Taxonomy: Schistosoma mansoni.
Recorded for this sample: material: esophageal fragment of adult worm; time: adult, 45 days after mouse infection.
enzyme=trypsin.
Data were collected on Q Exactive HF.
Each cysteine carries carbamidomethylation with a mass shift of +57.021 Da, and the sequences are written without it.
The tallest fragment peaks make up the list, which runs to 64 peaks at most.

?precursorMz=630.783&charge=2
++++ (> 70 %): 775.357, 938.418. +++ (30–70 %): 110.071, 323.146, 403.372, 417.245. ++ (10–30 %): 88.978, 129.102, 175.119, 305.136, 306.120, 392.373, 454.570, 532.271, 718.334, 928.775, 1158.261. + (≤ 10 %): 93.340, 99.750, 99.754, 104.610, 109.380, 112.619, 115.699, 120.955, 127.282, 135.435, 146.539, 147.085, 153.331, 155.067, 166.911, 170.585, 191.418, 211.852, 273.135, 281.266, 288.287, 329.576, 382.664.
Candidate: ANHYGAN(deam)DIER, 98%
Modifications: deamidation on N7 | Intensity explained: 60% | Protein match: Spectrin alpha chain (A0A5K4F8H0) | Residues: 855-865 | Residues whose order the peaks leave open: A1-H3, A6-N7, I9-E10
Assigned peaks:
Imm-H: 110.071
y1: 175.119
b3-H2O: 305.136
b3-NH3: 306.120
b3: 323.146
y3: 417.245
y4: 532.271
y6: 718.334
y7: 775.357
y8: 938.418